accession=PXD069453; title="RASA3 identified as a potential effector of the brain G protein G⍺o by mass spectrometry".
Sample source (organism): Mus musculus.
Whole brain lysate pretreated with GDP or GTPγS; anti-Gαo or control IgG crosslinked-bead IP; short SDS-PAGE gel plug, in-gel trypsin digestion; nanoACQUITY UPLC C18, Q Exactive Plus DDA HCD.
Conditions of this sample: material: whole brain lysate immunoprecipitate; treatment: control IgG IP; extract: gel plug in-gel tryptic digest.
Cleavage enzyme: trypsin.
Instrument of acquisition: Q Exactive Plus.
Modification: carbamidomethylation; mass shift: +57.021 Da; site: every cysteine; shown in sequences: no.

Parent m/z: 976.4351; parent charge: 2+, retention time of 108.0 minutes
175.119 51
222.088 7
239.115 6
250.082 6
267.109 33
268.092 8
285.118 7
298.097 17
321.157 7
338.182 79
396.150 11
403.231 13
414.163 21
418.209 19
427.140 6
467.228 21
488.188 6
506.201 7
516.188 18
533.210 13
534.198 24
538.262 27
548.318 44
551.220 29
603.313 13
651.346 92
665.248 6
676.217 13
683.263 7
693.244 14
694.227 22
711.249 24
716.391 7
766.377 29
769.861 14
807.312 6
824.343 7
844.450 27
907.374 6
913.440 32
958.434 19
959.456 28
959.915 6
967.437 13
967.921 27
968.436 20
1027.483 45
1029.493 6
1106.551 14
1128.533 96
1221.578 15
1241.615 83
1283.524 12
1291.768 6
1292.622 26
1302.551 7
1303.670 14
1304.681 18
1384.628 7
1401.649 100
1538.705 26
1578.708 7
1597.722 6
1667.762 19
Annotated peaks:
175.119	y1+
338.182	y2+
467.228	y3+
538.262	y4+
651.346	y5+
766.377	y6+
913.440	y7+
1027.483	y8+
1128.533	y9+
1241.615	y10+
1401.649	y11+
1538.705	y12+
769.861	y12++
1667.762	y13+
285.118	b2+
414.163	b3+
551.220	b4+
711.249	b5+
824.343	b6+
321.157	y2-NH3+
1384.628	y11-NH3+
267.109	b2-H2O+
268.092	b2-NH3+
396.150	b3-H2O+
533.210	b4-H2O+
534.198	b4-NH3+
693.244	b5-H2O+
694.227	b5-NH3+
807.312	b6-NH3+
907.374	b7-H2O+
1283.524	b10-H2O+
967.437	parent-H2O++
967.921	parent-NH3++
298.097	internal-HC
427.140	internal-EHC
Best hit: [Acetyl]-QNEHCLTNFDLAEYR
Probability: 0.35
Precursor neutral mass: 1950.856 Da